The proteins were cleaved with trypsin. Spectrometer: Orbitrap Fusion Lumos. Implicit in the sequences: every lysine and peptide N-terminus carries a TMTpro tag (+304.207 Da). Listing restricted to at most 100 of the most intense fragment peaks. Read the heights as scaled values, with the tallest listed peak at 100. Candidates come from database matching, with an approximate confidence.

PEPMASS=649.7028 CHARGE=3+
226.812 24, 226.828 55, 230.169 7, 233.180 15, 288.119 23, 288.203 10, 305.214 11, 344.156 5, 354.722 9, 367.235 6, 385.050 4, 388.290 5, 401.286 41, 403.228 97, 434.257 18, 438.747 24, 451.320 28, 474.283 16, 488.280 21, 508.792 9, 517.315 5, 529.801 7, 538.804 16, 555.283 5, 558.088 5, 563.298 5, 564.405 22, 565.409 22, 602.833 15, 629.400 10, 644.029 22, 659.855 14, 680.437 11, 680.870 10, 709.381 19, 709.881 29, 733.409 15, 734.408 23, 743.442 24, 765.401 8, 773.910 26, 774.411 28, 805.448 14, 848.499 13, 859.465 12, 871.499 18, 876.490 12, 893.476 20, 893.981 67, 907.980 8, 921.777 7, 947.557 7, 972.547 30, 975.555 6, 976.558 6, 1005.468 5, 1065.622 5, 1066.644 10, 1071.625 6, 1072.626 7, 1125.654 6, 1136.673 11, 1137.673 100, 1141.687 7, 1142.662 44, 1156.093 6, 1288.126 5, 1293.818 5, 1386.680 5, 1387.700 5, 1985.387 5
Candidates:
* LQSDQVLETANRLR [0.90]
Modified residues: only the fixed ones
Molecular formula: C76[13C]7H144N24[15N]2O27
Monoisotopic mass: 1946.0870 Da
Precursor mass error: -0.2 ppm
Share of listed intensity explained: 11%
Bond coverage: 5 of 13
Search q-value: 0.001
Observed mass: 1946.087 Da
Order not shown by the fragments: Q2-Q5, E8-R12, L13-R14
Fragment annotation: 972.547 [y8]; 644.029 [parent-NH3(3+)]; 859.465 [y7]; 876.490 [b5]; 305.214 [tag ion]; 288.203 [y2]; 765.401 [y13(2+)]; 1072.626 [y9 13C]; 1071.625 [y9]; 976.558 [b6 13C]; 975.555 [b6]